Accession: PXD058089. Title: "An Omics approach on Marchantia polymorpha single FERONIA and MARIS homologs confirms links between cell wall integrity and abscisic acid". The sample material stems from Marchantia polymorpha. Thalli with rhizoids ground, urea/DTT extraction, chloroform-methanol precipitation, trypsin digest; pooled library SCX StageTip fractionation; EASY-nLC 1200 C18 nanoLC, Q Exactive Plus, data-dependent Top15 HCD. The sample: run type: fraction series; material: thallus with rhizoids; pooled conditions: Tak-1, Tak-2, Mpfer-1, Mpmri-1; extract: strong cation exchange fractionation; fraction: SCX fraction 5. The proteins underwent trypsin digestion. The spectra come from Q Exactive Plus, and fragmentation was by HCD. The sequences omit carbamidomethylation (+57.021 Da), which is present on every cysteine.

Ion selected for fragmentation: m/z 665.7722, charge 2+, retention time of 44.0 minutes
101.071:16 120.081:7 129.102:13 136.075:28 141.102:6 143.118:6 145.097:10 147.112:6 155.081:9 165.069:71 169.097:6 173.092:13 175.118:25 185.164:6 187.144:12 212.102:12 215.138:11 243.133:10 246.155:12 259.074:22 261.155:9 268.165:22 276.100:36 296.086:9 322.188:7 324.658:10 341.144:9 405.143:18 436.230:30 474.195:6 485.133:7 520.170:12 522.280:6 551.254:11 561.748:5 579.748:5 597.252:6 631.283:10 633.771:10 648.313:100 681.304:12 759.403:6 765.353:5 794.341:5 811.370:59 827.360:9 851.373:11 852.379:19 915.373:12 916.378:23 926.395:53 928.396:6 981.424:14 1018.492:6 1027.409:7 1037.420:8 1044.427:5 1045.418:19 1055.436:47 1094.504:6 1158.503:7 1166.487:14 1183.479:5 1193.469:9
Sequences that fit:
1. M(ox)QQ(deam)DYPDNFR [99%]
PTMs: oxidation on M1 and deamidation on Q3
Calculated monoisotopic mass: 1329.5296 Da
Mass error: +0.2 ppm
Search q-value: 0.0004
From protein: Ferredoxin--NADP reductase, chloroplastic (AXG93_3612s1120, A0A176WBD1)
Taxon: Marchantia polymorpha
What each peak is: 101.071: imm(Q), 120.081: imm(F), 136.075: imm(Y), 175.118: y1, 212.102: b2-CH4SO, 259.074: b2-NH3, 276.100: b2, 322.188: y2, 324.658: y5++, 341.144: b3-CH4SO, 405.143: b3, 436.230: y3, 474.195: int(PDNF), 520.170: b4, 551.254: y4, 631.283: y5-NH3, 633.771: precursor-CH4SO++, 648.313: y5, 794.341: y6-NH3, 811.370: y6, 926.395: y7, 1037.420: y8-H2O, 1055.436: y8, 1166.487: y9-NH3